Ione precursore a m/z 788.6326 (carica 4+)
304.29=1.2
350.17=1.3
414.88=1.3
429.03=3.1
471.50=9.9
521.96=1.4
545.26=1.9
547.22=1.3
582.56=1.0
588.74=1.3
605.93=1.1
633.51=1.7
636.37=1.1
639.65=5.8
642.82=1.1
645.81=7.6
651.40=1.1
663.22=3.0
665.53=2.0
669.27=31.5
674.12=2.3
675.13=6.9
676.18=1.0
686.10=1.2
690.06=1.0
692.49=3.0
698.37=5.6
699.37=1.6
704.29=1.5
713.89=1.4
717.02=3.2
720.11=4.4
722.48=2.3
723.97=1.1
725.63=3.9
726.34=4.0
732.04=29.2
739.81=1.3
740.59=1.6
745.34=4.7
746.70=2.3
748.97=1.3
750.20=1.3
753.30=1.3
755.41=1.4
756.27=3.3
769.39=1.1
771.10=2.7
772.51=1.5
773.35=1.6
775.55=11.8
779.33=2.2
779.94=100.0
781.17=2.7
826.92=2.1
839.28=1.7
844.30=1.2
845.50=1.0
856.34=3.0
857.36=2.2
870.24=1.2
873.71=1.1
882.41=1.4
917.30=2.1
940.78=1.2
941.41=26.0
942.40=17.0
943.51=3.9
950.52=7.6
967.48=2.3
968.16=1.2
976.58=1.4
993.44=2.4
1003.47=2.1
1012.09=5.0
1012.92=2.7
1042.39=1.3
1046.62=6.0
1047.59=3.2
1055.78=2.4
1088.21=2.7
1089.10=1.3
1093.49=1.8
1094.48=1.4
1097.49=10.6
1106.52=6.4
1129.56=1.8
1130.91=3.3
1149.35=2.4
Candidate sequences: {"(tmt)-M(ox)APTPIPTRS(ph)PSDSSTASTPVAEQIER": "35%", "(tmt)-M(ox)APT(ph)PIPTRSPSDSSTASTPVAEQIER": "25%", "(tmt)-M(ox)APTPIPTRSPS(ph)DSSTASTPVAEQIER": "15%", "(tmt)-M(ox)APTPIPTRSPSDS(ph)STASTPVAEQIER": "10%", "other": "15%"}
Same sequence; the site is what is uncertain.
From protein: Drebrin (DBN1, Q16643) | Residues: 328-354 | Species: Homo sapiens
Identified fragments for the first candidate:
  941.41 y8
  942.40 y8+i
  1097.49 b19-17(2+) or b19-18(2+)
  471.50 y8(2+)
  1012.09 b17(2+)
  745.34 y6
  856.34 b6

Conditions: Origin (species): Homo sapiens. The digesting enzyme was trypsin. Fragmentation by CID; spectra measured on Orbitrap Fusion Lumos. Expect fragment mass errors of up to 0.5 m/z.